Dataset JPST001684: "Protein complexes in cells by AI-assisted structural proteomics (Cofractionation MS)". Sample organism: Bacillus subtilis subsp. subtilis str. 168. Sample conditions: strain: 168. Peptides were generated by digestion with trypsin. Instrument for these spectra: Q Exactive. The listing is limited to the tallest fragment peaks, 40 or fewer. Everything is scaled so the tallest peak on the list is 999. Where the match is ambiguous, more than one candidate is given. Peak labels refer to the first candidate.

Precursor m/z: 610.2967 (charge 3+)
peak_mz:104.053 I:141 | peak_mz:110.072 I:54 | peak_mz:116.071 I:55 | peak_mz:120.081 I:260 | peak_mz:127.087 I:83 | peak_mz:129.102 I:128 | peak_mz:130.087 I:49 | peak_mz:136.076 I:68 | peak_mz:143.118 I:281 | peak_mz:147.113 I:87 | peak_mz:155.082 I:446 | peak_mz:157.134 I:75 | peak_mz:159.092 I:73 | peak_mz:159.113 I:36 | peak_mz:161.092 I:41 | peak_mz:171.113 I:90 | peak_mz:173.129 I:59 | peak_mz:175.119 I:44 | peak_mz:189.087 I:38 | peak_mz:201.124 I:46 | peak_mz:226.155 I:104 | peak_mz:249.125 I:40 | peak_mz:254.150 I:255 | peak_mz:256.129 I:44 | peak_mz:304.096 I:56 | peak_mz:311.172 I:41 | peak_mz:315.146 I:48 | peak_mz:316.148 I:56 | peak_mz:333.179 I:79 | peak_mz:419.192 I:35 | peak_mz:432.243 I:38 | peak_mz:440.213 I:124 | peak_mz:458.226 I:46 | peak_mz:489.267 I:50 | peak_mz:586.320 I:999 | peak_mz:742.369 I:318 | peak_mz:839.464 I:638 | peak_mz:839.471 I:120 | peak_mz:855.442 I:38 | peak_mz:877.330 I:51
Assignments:
y1 +K	147.113
y3 +GE	333.179
y4 +V	432.243
y5 +G	489.267
y6 +P	586.320
y9 +PGV	839.464
b2 +GL	171.113
b9	877.330
y1-H2O	129.102
y1-NH3	130.087
y3-NH3	316.148
a2	143.118
PG-CO internal	127.087
PG internal	155.082
PGV internal	254.150
MGD internal	304.096
GVPG internal	311.172
DNIP internal	440.213
imm(M)	104.053
Likeliest peptide: GLMGDSSDNIPGVPGVGEK
Match confidence: 90%
Molecular formula: C76H125N21O29S; Calculated monoisotopic mass: 1827.8673 Da; Mass error: +0.5 ppm; Protein match: DNA polymerase I (polA, O34996); Protein's organism: Bacillus subtilis; Order taken from the database: G1-L2, M3-N9, P11-V13, G17-E18